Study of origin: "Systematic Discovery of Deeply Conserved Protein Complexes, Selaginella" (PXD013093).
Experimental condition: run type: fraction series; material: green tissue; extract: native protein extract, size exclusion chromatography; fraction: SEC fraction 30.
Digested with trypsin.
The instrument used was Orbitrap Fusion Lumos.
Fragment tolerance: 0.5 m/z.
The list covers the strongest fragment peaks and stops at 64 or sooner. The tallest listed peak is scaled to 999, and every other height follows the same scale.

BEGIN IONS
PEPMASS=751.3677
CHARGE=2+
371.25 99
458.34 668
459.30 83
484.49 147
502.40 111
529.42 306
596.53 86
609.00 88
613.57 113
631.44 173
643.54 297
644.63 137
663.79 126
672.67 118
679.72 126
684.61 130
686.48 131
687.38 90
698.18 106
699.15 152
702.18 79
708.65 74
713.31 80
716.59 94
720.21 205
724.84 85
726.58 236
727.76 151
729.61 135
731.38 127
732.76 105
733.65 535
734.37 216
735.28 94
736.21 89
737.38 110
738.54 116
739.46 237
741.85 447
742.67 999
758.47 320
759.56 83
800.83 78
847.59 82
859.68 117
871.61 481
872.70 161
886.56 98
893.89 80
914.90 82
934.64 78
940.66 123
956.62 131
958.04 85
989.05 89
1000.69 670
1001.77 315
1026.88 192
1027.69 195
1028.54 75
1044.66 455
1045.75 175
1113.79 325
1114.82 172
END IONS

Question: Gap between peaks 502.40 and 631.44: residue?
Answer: Delta = 129.04; match: glutamate (E) (residue mass 129.04).

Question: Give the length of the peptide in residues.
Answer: Number of residues: 13.

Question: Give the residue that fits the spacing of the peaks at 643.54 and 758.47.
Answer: Peak-to-peak difference 114.93; matches aspartate (D), residue mass 115.03.

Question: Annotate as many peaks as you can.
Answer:
m/z 371.25: b4-H2O
m/z 458.34: y3
m/z 459.30: y3 isotope
m/z 502.40: b5
m/z 529.42: y4
m/z 631.44: b6
m/z 643.54: y5
m/z 644.63: y5 isotope
m/z 672.67: y11++
m/z 726.58: b7-H2O
m/z 742.67: parent-H2O++
m/z 758.47: y6
m/z 759.56: y6 isotope
m/z 859.68: b8
m/z 871.61: y7
m/z 872.70: y7 isotope
m/z 1000.69: y8
m/z 1001.77: y8 isotope
m/z 1044.66: b10
m/z 1045.75: b10 isotope
m/z 1113.79: y9
m/z 1114.82: y9 isotope

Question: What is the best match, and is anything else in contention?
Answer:
1) TGTEIEIDNAPWR 99%

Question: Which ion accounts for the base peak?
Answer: m/z: 742.67 | Ion: parent-H2O++ | Description: the whole peptide after loss of water